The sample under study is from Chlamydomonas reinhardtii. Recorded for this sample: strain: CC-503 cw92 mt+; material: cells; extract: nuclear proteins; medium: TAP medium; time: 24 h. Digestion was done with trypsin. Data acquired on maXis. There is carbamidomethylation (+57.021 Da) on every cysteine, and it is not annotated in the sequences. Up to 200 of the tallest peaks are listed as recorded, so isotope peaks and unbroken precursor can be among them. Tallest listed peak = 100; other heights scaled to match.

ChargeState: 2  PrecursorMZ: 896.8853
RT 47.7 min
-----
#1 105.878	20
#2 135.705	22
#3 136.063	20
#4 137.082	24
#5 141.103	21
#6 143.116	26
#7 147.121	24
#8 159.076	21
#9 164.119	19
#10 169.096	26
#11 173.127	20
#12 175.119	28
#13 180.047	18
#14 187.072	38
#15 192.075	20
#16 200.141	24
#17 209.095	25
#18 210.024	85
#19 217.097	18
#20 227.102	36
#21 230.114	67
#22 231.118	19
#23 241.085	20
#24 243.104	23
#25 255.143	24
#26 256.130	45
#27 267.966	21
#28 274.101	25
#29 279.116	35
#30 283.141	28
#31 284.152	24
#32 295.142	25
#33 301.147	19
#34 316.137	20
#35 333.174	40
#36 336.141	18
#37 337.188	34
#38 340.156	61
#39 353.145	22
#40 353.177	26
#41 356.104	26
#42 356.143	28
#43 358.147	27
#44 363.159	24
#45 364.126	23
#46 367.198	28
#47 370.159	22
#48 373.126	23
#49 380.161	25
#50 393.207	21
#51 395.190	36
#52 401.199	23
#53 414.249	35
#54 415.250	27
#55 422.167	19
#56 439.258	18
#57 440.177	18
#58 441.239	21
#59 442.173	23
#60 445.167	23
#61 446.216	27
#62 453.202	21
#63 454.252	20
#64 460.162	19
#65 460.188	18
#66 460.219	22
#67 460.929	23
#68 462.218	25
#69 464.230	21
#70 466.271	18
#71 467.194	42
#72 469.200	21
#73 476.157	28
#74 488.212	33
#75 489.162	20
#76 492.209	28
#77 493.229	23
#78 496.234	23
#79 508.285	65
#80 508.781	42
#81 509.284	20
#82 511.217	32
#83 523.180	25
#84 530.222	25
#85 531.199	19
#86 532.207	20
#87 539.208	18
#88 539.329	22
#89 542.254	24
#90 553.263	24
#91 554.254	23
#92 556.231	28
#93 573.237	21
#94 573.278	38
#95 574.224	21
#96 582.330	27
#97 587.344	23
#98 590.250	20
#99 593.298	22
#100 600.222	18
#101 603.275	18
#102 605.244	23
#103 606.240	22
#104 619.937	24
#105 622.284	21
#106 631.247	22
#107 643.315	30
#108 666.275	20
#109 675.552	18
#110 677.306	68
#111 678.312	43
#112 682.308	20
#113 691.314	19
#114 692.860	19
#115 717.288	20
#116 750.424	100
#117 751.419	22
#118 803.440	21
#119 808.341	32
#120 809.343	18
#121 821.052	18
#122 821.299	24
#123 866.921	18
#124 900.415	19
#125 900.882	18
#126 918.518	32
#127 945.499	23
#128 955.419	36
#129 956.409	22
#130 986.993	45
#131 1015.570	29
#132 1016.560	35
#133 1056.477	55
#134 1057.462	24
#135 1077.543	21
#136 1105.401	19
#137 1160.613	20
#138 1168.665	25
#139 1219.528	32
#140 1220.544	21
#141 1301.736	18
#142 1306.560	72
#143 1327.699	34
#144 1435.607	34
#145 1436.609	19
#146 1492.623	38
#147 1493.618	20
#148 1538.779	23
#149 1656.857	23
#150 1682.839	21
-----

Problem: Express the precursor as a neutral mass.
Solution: 1791.756 Da, i.e. (m/z − 1.00728) × 2.

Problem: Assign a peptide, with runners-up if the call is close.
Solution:
  AGATGESYTFMSQEDAK - 99%

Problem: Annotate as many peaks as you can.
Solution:
1306.560,y11
677.306,y6
340.156,b5-H2O
1056.477,y9
678.312,y6 M+1
333.174,y3
1492.623,y13
955.419,y8
1435.607,y12
808.341,y7
1219.528,y10
283.141,b4-H2O
556.231,b7-H2O
462.218,y4
200.141,y2-H2O
469.200,b6-H2O
1493.618,y13 M+1
1436.609,y12 M+1
301.147,b4
809.343,y7 M+1

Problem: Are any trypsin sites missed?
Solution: No.

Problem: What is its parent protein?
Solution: RNA helicase (CHLRE_01g021600v5, A0A2K3E652), residues 466 to 482.